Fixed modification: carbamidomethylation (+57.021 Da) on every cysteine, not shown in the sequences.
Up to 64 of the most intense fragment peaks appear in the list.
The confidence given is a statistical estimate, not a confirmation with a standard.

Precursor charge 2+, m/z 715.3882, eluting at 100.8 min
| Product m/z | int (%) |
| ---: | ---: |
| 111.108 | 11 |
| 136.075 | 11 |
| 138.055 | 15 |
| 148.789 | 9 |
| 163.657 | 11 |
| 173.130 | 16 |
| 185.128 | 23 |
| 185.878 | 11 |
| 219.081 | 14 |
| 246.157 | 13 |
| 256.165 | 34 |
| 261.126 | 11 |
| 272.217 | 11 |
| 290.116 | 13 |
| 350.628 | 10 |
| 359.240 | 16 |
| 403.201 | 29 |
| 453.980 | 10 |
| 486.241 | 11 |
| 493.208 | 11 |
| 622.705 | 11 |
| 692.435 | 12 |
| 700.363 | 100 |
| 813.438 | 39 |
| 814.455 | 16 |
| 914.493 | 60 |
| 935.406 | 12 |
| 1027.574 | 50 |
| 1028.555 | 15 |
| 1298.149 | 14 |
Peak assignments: 246.16 -> y2; 359.24 -> y3; 700.36 -> y6; 813.44 -> y7; 914.49 -> y8; 1027.57 -> y9; 185.13 -> b2; 256.17 -> b3; 403.20 -> b4; 219.08 -> int. AM(ox); 261.13 -> int. M(ox)L; 290.12 -> int. AAM(ox)
Call: LAAM(ox)LTLPEDLAR
Reliability: 99%
Modified residues: oxidation on M4
Molecular formula: C62H108N16O20S
Theoretical neutral mass: 1428.7647 Da
Precursor mass error: -2.0 ppm
Intensity explained: 65%
Organism: Homo sapiens
Observed mass: 1428.762 Da

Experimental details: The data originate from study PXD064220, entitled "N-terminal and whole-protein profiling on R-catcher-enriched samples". Derived from Homo sapiens. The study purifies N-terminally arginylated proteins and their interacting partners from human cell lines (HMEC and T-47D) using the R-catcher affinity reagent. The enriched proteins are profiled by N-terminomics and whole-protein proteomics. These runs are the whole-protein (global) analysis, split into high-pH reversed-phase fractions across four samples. The proteins underwent trypsin digestion. The measurements used Q Exactive as the mass spectrometer and HCD for fragmentation.